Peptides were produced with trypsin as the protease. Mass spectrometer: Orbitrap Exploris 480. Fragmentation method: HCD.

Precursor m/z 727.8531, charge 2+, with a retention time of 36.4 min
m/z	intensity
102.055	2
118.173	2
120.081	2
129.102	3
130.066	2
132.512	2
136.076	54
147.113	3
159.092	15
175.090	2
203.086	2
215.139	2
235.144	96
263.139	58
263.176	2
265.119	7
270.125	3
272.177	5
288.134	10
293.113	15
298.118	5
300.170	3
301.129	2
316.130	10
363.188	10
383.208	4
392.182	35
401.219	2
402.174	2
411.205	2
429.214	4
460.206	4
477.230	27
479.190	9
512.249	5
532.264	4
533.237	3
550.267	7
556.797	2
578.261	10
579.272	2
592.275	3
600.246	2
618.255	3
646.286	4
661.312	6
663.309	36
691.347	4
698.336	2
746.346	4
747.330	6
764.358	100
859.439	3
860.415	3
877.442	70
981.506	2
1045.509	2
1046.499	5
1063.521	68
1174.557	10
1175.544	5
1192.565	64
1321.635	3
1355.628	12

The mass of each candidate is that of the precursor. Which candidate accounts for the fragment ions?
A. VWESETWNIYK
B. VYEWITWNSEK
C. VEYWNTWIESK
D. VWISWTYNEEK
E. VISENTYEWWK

Answer: B

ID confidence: 99%
Annotation:
- 102.055: imm. E
- 129.102: y(1)-H2O
- 136.076: imm. Y
- 147.113: y(1)
- 159.092: imm. W
- 215.139: IT internal
- 235.144: a(2)
- 263.139: b(2)
- 265.119: YE-CO internal
- 270.125: TW-H2O internal
- 272.177: WI-CO internal
- 288.134: TW internal
- 293.113: YE internal
- 298.118: EW-H2O internal
- 300.170: WI internal
- 301.129: WN internal
- 316.130: EW internal
- 363.188: y(3)
- 383.208: WIT-H2O internal
- 392.182: b(3)
- 401.219: WIT internal
- 402.174: TWN internal
- 411.205: EWI-H2O internal
- 429.214: EWI internal
- 460.206: y(4)-NH3
- 477.230: y(4)
- 479.190: YEW internal
- 532.264: y(8)²⁺
- 550.267: a(4)
- 578.261: b(4)
- 592.275: YEWI internal
- 646.286: y(5)-NH3
- 663.309: y(5)
- 691.347: b(5)
- 746.346: y(6)-H2O
- 747.330: y(6)-NH3
- 764.358: y(6)
- 859.439: y(7)-H2O
- 860.415: y(7)-NH3
- 877.442: y(7)
- 1045.509: y(8)-H2O
- 1046.499: y(8)-NH3
- 1063.521: y(8)
- 1174.557: y(9)-H2O
- 1175.544: y(9)-NH3
- 1192.565: y(9)
- 1355.628: y(10)